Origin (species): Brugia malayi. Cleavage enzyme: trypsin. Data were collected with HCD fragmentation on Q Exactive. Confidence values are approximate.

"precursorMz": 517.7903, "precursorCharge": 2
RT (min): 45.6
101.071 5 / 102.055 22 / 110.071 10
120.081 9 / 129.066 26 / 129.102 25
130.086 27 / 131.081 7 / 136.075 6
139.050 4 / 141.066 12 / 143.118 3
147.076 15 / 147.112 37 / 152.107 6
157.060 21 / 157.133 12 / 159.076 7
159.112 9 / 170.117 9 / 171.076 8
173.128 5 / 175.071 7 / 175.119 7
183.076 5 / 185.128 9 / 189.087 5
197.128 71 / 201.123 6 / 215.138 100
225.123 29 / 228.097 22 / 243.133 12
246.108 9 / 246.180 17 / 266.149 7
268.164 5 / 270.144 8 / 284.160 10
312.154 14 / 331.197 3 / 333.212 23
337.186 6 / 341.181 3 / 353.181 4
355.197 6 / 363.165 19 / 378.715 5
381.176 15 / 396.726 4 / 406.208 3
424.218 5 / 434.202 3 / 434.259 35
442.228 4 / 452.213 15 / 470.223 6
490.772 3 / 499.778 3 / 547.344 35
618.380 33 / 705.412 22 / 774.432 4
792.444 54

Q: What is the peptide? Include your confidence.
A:
1) ELSSALTSVK - 0.99

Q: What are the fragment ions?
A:
a1	102.055
y1-H2O	129.102
y1-NH3	130.086
internal SA-CO	131.081
internal SA-H2O	141.066
internal SS-CO	147.076
y1	147.112
internal SS-H2O	157.060
internal AL-CO	157.133
internal SA	159.076
internal TS-H2O	171.076
internal LS-CO	173.128
internal SS	175.071
internal AL	185.128
internal TS	189.087
internal LS	201.123
a2	215.138
b2-H2O	225.123
internal SSA-H2O	228.097
b2	243.133
internal SSA	246.108
y2	246.180
b3-H2O	312.154
y3	333.212
y8^2	396.726
y4	434.259
b5-H2O	470.223
y5	547.344
y6	618.380
y7	705.412
y8-H2O	774.432
y8	792.444